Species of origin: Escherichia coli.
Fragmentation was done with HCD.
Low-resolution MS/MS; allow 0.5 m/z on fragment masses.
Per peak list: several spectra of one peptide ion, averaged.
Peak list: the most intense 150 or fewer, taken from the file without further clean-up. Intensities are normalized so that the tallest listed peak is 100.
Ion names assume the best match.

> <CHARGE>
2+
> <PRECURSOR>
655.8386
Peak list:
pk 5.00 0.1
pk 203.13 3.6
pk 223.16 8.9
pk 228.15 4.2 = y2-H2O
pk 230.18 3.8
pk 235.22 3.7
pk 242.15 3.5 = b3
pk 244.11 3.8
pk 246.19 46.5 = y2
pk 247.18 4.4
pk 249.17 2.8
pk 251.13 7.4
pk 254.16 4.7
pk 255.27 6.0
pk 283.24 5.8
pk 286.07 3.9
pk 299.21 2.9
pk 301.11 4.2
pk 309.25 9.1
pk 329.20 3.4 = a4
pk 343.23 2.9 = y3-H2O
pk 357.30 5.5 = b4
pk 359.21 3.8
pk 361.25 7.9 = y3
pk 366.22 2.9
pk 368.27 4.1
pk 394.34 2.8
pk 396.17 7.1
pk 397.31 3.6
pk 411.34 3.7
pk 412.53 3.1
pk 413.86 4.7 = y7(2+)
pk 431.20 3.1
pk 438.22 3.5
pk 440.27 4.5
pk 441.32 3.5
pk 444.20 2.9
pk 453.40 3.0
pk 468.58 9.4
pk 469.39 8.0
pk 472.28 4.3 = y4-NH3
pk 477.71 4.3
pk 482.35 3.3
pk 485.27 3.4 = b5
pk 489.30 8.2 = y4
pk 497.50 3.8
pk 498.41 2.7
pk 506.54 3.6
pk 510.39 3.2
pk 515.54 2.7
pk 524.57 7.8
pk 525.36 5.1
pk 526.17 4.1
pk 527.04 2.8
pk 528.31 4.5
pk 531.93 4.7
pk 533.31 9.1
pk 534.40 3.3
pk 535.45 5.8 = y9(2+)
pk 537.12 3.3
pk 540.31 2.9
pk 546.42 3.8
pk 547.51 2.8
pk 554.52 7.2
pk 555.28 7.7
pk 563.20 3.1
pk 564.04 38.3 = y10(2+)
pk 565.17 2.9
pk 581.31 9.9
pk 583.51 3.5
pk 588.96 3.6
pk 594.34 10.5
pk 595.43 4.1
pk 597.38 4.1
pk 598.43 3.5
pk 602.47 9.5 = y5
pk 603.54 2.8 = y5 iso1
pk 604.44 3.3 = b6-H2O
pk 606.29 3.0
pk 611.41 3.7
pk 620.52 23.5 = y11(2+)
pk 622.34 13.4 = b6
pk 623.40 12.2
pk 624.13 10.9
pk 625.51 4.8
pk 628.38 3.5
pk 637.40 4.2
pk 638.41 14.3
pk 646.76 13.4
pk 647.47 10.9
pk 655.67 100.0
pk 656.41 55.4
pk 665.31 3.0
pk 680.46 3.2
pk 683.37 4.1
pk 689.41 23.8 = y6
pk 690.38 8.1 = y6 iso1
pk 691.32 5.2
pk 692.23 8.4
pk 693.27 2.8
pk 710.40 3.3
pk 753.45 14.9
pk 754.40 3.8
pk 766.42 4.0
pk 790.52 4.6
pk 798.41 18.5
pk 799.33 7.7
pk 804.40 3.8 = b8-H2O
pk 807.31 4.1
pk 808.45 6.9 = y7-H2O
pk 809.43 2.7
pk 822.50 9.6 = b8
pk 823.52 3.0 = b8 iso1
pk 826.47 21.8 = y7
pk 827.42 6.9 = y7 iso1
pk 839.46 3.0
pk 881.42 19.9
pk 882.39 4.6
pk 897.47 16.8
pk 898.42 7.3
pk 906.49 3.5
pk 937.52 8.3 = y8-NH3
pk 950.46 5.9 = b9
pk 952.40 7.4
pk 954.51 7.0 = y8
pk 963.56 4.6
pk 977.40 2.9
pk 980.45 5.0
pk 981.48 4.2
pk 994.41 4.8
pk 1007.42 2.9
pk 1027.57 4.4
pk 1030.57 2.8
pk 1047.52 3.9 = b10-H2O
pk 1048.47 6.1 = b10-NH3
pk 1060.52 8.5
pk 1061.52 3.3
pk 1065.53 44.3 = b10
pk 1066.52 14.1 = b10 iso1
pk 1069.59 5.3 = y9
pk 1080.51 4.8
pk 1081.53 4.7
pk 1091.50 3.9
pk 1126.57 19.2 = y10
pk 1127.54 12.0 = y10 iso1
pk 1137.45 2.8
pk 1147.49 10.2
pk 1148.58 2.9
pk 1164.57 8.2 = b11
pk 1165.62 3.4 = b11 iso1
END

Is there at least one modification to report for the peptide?
No, none to report.

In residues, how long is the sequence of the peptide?
12 residues in total.

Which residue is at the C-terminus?
Lysine, written K.

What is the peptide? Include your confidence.
ALGDQHSLQDVK [0.99]

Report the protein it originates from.
Xylulose kinase (xylB, P09099), residues 58 to 69.

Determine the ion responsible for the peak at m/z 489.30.
What appears at m/z 489.30 is y4, namely the last 4 residues (QDVK), charge 1+.

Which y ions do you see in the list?
y2, y3, y4, y5, y6, y7, y8, y9, y10 and y11.